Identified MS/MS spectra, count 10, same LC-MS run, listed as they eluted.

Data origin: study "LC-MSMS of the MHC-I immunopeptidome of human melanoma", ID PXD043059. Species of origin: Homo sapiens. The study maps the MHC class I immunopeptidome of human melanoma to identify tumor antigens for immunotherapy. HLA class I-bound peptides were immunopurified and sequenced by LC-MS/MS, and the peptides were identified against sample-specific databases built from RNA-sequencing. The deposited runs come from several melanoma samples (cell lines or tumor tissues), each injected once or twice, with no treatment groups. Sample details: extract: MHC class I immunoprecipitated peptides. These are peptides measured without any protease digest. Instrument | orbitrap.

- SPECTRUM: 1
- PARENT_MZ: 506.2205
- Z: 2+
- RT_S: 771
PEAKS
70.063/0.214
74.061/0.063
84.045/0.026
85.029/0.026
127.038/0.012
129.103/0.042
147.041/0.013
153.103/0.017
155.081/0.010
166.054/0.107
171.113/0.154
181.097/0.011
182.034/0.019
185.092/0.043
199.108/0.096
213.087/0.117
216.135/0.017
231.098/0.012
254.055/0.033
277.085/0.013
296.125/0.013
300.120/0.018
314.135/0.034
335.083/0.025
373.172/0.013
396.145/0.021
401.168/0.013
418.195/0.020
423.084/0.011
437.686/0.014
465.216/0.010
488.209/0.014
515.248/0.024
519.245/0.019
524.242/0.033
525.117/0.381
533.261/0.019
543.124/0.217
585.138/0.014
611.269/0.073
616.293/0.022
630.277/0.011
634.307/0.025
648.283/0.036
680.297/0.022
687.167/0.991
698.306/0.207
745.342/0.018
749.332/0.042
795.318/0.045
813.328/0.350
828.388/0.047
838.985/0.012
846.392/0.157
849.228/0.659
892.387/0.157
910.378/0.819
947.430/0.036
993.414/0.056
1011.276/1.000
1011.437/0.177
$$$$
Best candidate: TPDSSKTEM[+15.9949], 0.99
Modified residues: oxidation on M9 | Elemental formula: C39H66N10O19S | Intensity explained: 44%
Fragment assignments:
70.063 → imm P
74.061 → a1
84.045 → imm E-H2O
166.054 → y1
171.113 → a2
181.097 → b2-H2O
199.108 → b2
231.098 → y2-CH4SO
277.085 → y2-H2O
296.125 → b3-H2O
300.120 → PDS internal
314.135 → b3
373.172 → a4
396.145 → y3
401.168 → b4
418.195 → DSSK internal
515.248 → PDSSK internal
524.242 → y4
611.269 → y5
616.293 → b6
634.307 → y6-CH4SO
680.297 → y6-H2O
698.306 → y6
749.332 → y7-CH4SO
795.318 → y7-H2O
813.328 → y7
828.388 → b8-H2O
846.392 → b8
892.387 → y8-H2O
910.378 → y8
1011.437 → precursor

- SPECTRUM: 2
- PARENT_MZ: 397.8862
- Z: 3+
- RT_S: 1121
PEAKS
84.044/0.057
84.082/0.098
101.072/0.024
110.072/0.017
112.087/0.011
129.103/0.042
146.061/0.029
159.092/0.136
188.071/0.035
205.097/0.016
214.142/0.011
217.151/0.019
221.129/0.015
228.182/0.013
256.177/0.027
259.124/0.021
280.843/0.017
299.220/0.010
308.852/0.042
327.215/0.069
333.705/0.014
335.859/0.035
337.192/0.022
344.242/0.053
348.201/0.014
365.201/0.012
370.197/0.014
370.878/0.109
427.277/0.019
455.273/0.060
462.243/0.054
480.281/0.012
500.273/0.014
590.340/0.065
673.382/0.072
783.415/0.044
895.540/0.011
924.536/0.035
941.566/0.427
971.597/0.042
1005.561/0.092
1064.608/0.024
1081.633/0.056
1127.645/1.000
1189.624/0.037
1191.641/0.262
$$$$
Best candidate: RVAQM[+15.9949]KRTW, 0.90
Modified residues: oxidation on M5 | Elemental formula: C51H86N18O13S | Intensity explained: 30%
Fragment assignments:
84.044 → imm Q-NH3
84.082 → imm K-NH3
101.072 → imm Q
112.087 → imm R-NH3
159.092 → imm W
205.097 → y1
228.182 → a2
256.177 → b2
299.220 → a3
327.215 → b3
427.277 → a4
455.273 → b4
462.243 → y3
590.340 → y4
673.382 → y5-CH4SO
1191.641 → precursor

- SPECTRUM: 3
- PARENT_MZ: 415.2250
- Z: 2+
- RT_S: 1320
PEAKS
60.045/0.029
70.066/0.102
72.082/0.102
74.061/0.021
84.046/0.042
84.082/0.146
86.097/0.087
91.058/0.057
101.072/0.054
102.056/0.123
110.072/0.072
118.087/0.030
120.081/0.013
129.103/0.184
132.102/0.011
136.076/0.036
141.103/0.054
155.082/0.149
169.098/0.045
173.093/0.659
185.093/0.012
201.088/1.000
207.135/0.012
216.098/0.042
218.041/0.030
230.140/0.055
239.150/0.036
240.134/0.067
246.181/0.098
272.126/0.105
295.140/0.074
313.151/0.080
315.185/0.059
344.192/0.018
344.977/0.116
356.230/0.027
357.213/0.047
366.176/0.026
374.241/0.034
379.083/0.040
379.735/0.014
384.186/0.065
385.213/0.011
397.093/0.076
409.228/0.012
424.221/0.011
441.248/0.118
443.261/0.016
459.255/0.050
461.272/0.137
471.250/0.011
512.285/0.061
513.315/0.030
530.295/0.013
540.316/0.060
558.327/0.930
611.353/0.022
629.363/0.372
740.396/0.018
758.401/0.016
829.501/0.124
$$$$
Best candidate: AEAPSQKV, 0.99
Modified residues: none | Elemental formula: C35H60N10O13 | Intensity explained: 77%
Fragment assignments:
60.045 → imm S
70.066 → imm P
72.082 → imm V
84.046 → imm E-H2O
84.082 → imm K-NH3
101.072 → imm Q
102.056 → imm E
118.087 → y1
141.103 → AP-CO internal
169.098 → AP internal
173.093 → a2
185.093 → PS internal
201.088 → b2
216.098 → SQ internal
246.181 → y2
272.126 → b3
295.140 → PSQ-H2O internal
313.151 → PSQ internal
315.185 → y6 2+
344.192 → SQK internal
356.230 → y3-H2O
357.213 → y3-NH3
374.241 → y3
384.186 → APSQ internal
441.248 → PSQK internal
443.261 → y4-H2O
461.272 → y4
540.316 → y5-H2O
558.327 → y5
611.353 → y6-H2O
629.363 → y6
740.396 → y7-H2O
758.401 → y7

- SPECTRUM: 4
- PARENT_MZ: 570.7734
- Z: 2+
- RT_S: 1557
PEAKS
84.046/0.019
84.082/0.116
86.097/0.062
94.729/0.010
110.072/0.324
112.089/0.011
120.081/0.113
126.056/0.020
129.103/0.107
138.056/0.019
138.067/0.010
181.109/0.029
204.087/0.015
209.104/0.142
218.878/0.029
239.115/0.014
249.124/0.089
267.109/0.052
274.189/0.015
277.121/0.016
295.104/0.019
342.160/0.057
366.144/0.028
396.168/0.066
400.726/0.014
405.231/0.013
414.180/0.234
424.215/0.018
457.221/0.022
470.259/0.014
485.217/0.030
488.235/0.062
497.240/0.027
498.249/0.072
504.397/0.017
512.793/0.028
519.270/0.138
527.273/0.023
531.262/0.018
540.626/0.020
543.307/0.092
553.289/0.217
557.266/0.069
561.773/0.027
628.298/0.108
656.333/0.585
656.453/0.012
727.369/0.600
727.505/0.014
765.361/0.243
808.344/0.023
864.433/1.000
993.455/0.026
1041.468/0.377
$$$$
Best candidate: FEHAHNMRV, 0.99
Modified residues: none | Elemental formula: C49H73N17O13S | Intensity explained: 66%
Fragment assignments:
84.046 → imm E-H2O
110.072 → imm H
112.089 → imm R-NH3
120.081 → imm F
181.109 → HA-CO internal
209.104 → HA internal
239.115 → EH-CO internal
249.124 → a2
267.109 → EH internal
274.189 → y2
277.121 → b2
396.168 → b3-H2O
405.231 → y3
414.180 → b3
457.221 → a4
485.217 → b4
488.235 → y8-H2O 2+
497.240 → y8 2+
519.270 → y4
561.773 → precursor-H2O 2+
656.333 → y5
727.369 → y6
864.433 → y7

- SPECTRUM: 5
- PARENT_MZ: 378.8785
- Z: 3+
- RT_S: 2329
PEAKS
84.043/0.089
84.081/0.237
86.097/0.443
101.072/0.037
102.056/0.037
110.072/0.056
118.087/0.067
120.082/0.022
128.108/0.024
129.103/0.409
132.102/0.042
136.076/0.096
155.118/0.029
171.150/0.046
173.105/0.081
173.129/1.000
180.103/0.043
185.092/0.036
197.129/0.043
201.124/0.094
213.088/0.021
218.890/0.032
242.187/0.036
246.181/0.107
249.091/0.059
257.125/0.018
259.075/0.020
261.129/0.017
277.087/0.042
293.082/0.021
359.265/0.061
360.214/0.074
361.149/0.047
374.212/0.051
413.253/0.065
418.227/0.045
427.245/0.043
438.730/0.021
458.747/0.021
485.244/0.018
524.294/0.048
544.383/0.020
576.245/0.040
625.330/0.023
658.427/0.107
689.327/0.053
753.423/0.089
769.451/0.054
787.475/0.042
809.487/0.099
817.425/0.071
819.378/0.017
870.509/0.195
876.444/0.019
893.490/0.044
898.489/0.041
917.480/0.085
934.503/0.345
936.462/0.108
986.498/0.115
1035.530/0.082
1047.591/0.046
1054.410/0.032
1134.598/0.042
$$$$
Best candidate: SLM[+15.9949]ENGKIKV, 0.99
Modified residues: oxidation on M3 | Elemental formula: C48H87N13O16S | Intensity explained: 60%
Fragment assignments:
84.043 → imm E-H2O
84.081 → imm K-NH3
86.097 → imm L/I
102.056 → imm E
118.087 → y1
173.129 → a2
201.124 → b2
242.187 → KI internal
246.181 → y2
249.091 → M[+15.9949]E-CO internal
259.075 → M[+15.9949]E-H2O internal
261.129 → LM[+15.9949] internal
277.087 → M[+15.9949]E internal
359.265 → y3
413.253 → NGKI internal
458.747 → y8-H2O 2+
524.294 → y9 2+
544.383 → y5
658.427 → y6
769.451 → y7-H2O
787.475 → y7
870.509 → y8-CH4SO
917.480 → y8-NH3
934.503 → y8
1047.591 → y9

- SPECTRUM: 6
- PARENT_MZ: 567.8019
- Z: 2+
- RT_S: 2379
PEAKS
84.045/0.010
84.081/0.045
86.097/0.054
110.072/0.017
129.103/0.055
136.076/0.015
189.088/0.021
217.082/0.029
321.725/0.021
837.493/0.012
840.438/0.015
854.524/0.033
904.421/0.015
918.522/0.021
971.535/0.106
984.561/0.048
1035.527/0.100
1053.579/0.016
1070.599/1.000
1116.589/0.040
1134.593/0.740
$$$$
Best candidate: SEM[+15.9949]ERVRLV, 0.90
Modified residues: oxidation on M3 | Elemental formula: C46H83N15O16S | Intensity explained: 39%
Fragment assignments:
84.045 → imm E-H2O
86.097 → imm L/I
189.088 → a2
217.082 → b2
321.725 → y5 2+
854.524 → y7-CH4SO
904.421 → b7
918.522 → y7
1134.593 → precursor

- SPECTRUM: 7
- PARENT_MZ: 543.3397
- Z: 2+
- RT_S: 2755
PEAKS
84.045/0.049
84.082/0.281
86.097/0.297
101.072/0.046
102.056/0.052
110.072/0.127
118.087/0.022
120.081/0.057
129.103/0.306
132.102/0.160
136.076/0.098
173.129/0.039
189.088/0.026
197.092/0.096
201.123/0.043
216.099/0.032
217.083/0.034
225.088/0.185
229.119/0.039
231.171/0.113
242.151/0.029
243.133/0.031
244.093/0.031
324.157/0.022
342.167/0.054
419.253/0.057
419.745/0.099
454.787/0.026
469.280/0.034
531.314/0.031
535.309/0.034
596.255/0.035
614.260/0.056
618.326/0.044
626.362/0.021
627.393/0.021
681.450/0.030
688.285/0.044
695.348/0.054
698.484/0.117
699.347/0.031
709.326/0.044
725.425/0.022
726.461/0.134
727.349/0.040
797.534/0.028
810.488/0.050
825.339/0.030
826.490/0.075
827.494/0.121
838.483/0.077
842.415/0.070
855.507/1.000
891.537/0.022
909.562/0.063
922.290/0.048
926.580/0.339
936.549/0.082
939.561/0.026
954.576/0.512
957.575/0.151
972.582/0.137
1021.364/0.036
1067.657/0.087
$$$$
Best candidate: KTLRQVEVI, 0.99
Modified residues: none | Elemental formula: C48H88N14O14 | Intensity explained: 57%
Fragment assignments:
84.045 → imm E-H2O
84.082 → imm K-NH3
86.097 → imm L/I
101.072 → imm Q
102.056 → imm E
132.102 → y1
201.123 → VE-CO internal
229.119 → VE internal
231.171 → y2
419.253 → b7-H2O 2+
419.745 → b7-NH3 2+
469.280 → b8-NH3 2+
627.393 → b5
725.425 → y6-H2O
726.461 → b6
838.483 → b7-NH3
855.507 → b7
926.580 → a8
939.561 → y8-H2O
954.576 → b8
957.575 → y8

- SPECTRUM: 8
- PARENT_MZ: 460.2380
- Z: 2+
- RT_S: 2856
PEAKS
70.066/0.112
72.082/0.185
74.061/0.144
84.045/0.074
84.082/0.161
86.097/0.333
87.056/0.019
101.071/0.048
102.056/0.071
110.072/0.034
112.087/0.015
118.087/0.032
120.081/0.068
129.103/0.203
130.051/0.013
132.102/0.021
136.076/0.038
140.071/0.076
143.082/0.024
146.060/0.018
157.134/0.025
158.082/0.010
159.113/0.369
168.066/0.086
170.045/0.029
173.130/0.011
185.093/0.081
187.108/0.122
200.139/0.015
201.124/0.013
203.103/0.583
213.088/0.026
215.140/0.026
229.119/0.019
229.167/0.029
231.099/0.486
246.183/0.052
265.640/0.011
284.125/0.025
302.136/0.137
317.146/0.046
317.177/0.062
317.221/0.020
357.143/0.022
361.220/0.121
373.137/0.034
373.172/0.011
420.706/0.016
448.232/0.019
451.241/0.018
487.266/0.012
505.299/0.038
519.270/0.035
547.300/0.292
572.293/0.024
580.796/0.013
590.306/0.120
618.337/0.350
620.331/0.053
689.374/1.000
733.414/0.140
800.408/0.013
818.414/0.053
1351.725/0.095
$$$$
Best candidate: TEAAWSRV, 0.99
Modified residues: none | Elemental formula: C40H62N12O13 | Intensity explained: 57%
Fragment assignments:
72.082 → imm V
74.061 → a1
84.045 → imm E-H2O
102.056 → imm E
112.087 → imm R-NH3
118.087 → y1
143.082 → AA internal
203.103 → a2
213.088 → b2-H2O
231.099 → b2
265.640 → y4-NH3 2+
284.125 → b3-H2O
302.136 → b3
361.220 → y3
373.172 → b4
547.300 → y4
618.337 → y5
689.374 → y6
800.408 → y7-H2O
818.414 → y7

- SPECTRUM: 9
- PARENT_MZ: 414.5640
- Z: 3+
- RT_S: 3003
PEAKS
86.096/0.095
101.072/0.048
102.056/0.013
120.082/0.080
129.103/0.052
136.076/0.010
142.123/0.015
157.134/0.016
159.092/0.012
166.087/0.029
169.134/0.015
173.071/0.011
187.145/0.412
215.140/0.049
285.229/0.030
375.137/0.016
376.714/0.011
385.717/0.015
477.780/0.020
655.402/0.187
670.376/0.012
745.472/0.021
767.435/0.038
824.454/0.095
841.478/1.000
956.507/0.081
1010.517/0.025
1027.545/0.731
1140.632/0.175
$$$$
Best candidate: TLADGPVRRAW, 0.90
Modified residues: none | Elemental formula: C55H88N18O15 | Intensity explained: 82%
Fragment assignments:
86.096 → imm L/I
159.092 → imm W
187.145 → a2
215.140 → b2
670.376 → y5-NH3
767.435 → y6-NH3
824.454 → y7-NH3
841.478 → y7
956.507 → y8
1010.517 → y9-NH3
1027.545 → y9
1140.632 → y10

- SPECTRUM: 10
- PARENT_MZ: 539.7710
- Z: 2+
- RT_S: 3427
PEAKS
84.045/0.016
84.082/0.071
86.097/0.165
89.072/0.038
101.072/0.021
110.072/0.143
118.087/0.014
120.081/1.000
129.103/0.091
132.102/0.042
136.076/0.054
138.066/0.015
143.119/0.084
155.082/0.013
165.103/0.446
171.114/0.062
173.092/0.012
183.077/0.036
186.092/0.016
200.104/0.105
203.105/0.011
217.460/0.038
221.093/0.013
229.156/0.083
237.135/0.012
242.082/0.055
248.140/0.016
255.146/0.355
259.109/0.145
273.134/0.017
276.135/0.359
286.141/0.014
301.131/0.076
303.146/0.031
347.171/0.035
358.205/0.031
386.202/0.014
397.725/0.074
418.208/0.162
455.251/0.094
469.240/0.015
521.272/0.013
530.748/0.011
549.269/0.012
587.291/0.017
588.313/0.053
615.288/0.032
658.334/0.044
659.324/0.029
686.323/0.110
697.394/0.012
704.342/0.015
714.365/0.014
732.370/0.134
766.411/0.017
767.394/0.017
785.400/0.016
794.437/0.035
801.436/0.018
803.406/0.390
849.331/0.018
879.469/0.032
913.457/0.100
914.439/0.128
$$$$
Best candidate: FQAGSGIYHV, 0.99
Modified residues: none | Elemental formula: C50H71N13O14 | Intensity explained: 66%
Fragment assignments:
84.045 → imm Q-NH3
86.097 → imm L/I
101.072 → imm Q
110.072 → imm H
118.087 → y1
120.081 → imm F
136.076 → imm Y
200.104 → QA internal
237.135 → y2-H2O
248.140 → a2
255.146 → y2
259.109 → b2-NH3
273.134 → YH-CO internal
276.135 → b2
301.131 → YH internal
347.171 → b3
418.208 → y3
588.313 → y5
714.365 → y7-H2O
732.370 → y7
785.400 → y8-H2O
803.406 → y8
913.457 → y9-H2O
914.439 → y9-NH3
Probable second peptide in the scan: GLDPNKPPEL, charge 2, m/z 540.29; its peaks: y1 132.102, b2 171.114, b3 286.141, y4 455.251, y6 697.394, y7 794.437